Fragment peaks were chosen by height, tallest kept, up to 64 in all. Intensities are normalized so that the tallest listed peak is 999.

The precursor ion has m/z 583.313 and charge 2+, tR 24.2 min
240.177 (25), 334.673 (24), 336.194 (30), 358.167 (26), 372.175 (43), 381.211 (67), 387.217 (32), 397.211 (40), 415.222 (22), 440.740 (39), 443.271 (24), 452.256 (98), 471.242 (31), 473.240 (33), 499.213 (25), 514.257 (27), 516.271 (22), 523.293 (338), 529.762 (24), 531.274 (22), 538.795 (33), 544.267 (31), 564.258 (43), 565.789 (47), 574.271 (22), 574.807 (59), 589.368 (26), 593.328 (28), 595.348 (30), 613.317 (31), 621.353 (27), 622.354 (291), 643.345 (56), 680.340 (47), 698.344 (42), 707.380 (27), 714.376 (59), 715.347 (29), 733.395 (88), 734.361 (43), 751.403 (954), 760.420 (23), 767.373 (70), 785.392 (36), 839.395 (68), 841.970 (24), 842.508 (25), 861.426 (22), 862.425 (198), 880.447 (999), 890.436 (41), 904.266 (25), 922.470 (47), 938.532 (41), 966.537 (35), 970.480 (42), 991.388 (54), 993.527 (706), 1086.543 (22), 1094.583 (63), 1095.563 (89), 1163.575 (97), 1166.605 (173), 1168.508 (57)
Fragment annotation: 381.211 [y3 +YAK], 452.256 [y4 +A], 523.293 [y5 +A], 622.354 [y6 +V], 751.403 [y7 +E], 880.447 [y8 +E], 993.527 [y9 +L], 1094.583 [y10 +T], 415.222 [b4], 544.267 [b5 +E], 643.345 [b6 +V], 714.376 [b7 +A], 785.392 [b8 +A], 733.395 [y7-H2O], 734.361 [y7-NH3], 862.425 [y8-H2O], 538.795 [y10-H2O++], 397.211 [b4-H2O], 516.271 [a5], 574.807 [precursor-NH3++]
Possible sequences:
  ATLEEVAAYAK - 0.99
Elemental formula: C52H84N12O18; Theoretical neutral mass: 1164.6027 Da; Backbone bonds with an ion: 8 of 10; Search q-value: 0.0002; Precursor neutral mass: 1164.611 Da; Residues whose order the peaks leave open: Y9-K11

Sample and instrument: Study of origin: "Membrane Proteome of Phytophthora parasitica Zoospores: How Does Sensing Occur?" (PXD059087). The sample under study is from Phytophthora nicotianae. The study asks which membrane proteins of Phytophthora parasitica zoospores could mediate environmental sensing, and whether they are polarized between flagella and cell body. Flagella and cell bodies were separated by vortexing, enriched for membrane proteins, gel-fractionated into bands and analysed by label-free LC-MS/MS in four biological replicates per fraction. The sample: material: zoospore flagella membrane fraction; time: zoospore stage; medium: V8 liquid medium, then 2% water agar for 7 days, zoospores released in water; extract: membrane-enriched (Mem-PER), SDS-PAGE gel band in-gel tryptic digest. The digestion used trypsin. Acquisition was done on timsTOF Pro.